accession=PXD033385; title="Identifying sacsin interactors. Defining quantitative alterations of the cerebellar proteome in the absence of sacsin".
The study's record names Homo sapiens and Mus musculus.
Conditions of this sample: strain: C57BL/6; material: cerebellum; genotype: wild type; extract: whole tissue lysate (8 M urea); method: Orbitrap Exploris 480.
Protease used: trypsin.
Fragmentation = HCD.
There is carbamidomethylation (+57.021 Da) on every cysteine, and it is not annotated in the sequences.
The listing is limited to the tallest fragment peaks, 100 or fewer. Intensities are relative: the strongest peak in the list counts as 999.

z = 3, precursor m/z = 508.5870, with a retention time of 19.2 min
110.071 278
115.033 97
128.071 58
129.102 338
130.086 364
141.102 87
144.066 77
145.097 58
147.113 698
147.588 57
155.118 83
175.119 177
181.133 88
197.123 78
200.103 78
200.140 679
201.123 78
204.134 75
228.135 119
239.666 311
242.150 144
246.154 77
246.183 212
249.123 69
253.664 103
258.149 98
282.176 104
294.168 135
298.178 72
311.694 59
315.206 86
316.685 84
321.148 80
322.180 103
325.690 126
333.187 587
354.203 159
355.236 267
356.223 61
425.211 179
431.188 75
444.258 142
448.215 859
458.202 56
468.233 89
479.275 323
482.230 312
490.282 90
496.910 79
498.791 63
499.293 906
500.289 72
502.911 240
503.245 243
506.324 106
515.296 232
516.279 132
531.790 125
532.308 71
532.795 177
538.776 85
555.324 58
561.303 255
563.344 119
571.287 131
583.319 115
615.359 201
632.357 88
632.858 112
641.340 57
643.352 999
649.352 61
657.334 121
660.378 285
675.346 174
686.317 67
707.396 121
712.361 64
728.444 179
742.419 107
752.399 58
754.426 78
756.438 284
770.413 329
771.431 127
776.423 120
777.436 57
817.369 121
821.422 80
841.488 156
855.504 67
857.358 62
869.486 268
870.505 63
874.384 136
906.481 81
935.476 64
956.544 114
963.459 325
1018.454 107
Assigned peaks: -
Matches: unknown